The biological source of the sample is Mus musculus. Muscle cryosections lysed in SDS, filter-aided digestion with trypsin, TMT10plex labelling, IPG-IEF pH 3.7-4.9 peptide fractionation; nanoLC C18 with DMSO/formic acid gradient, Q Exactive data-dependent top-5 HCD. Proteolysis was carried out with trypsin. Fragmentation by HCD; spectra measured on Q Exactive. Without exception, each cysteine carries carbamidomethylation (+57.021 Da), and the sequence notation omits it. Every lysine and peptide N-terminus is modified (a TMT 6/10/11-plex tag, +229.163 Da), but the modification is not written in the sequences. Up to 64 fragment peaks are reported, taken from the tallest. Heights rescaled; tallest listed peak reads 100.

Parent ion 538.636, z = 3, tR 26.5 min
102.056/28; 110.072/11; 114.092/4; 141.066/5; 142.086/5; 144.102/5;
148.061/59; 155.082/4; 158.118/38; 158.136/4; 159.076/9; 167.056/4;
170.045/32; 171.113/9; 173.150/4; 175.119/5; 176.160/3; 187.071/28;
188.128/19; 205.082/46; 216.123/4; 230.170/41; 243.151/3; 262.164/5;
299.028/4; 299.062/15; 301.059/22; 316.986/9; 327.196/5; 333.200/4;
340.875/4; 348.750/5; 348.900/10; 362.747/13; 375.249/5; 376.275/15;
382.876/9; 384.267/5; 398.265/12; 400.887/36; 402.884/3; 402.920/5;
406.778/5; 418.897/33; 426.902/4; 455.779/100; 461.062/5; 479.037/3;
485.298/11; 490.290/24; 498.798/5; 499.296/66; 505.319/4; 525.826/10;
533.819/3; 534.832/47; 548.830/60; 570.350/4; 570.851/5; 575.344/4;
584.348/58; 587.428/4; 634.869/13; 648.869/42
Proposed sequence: KHADSVAELGE
Estimated confidence: firm, 99%
Explained intensity: 57%
Ion assignments:
ion	m/z
y1	148.06
y2	205.08
b1	587.43
b2²⁺	362.75
b3²⁺	398.27
b4²⁺	455.78
b5²⁺	499.30
b6²⁺	548.83
b7²⁺	584.35
b8²⁺	648.87
y2-H2O	187.07
b5-H2O²⁺	490.29
b7-H2O²⁺	575.34
VA internal	171.11
imm(E)	102.06
imm(H)	110.07
cleaved tag	230.17